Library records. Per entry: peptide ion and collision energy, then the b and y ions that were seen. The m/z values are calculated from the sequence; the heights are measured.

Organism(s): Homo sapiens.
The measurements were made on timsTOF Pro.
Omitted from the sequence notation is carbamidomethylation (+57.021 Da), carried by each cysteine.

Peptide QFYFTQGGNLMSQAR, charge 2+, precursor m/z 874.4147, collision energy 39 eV
276.134 : 100 b2
439.198 : 76 b3
461.247 : 72 y4
586.266 : 43 b4
592.287 : 86 y5
933.457 : 73 y9
1043.458 : 21 b9
1061.516 : 26 y10
1162.563 : 92 y11
1309.632 : 68 y12

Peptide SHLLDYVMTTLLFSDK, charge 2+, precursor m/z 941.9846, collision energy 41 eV
338.182 : 71 b3
349.172 : 100 y3
451.266 : 57 b4
496.240 : 73 y4
566.293 : 61 b5
609.324 : 66 y5
729.357 : 39 b6
823.456 : 29 y7
828.425 : 52 b7
924.504 : 94 y8
1055.544 : 64 y9
1154.613 : 43 y10
1274.645 : 36 b11
1432.703 : 48 y12
1545.787 : 36 y13

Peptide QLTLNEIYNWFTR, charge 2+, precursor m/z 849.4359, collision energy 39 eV
242.150 : 100 b2
423.235 : 40 y3
456.282 : 73 b4
570.325 : 84 b5
609.314 : 56 y4
723.357 : 8 y5
886.421 : 91 y6
999.505 : 72 y7
1128.547 : 16 y8
1242.590 : 59 y9
1355.674 : 42 y10
1456.722 : 22 y11